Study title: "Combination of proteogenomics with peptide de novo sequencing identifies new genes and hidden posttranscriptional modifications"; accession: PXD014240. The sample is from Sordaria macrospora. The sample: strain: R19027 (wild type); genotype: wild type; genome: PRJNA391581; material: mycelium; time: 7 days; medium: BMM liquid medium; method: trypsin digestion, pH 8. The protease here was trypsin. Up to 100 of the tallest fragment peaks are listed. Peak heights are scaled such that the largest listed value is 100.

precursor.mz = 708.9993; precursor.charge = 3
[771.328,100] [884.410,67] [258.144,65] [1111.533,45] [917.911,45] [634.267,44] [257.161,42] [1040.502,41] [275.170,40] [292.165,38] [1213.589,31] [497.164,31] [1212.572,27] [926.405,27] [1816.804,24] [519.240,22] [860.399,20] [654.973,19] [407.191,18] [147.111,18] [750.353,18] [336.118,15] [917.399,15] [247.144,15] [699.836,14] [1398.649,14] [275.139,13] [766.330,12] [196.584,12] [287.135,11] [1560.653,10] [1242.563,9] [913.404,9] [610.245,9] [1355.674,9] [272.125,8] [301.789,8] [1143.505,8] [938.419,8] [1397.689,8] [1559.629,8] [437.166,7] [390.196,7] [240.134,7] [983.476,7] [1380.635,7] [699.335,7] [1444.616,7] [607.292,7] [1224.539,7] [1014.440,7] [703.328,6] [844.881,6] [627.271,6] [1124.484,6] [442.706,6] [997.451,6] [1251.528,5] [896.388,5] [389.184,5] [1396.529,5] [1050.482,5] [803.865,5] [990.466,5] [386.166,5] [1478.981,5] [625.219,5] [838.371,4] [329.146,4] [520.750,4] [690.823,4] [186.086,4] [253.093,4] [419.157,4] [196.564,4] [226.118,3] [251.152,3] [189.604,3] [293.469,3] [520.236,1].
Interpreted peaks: 147.111 -> y1, 186.086 -> internal GQ, 253.093 -> internal HD, 257.161 -> y2-H2O, 258.144 -> y2-NH3, 275.139 -> b2-NH3, 275.170 -> y2, 287.135 -> internal TGQ, 292.165 -> b2, 336.118 -> internal DGY, 386.166 -> y6 2+, 389.184 -> b3-H2O, 390.196 -> y3, 407.191 -> b3, 437.166 -> internal DGYT, 442.706 -> y7 2+, 497.164 -> internal HDED, 519.240 -> y4, 520.750 -> y9 2+, 610.245 -> b5-NH3, 627.271 -> b5, 634.267 -> y5, 690.823 -> y13-NH3 2+, 699.335 -> y13 2+, 703.328 -> precursor-NH3 3+, 771.328 -> y6, 803.865 -> b15 2+, 884.410 -> y7, 896.388 -> b8-NH3, 913.404 -> b8, 917.399 -> y17 2+, 983.476 -> y8, 1014.440 -> b9, 1040.502 -> y9, 1111.533 -> y10, 1124.484 -> b11-H2O, 1212.572 -> y11, 1224.539 -> b12-NH3, 1380.635 -> y13-NH3, 1816.804 -> y17-NH3
Candidates, best first:
1. YKDGYTGQTAGVLHDEDQK [almost certain]
Mods: none | Chemical formula: C91H137N25O34 | Calculated mass: 2123.9760 Da | Error: +0.0 ppm | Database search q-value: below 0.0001 | Protein match: 7alpha-cephem-methoxylase P8 chain (SMACR_02342, A0A8S8ZXA4) | Organism: Sordaria macrospora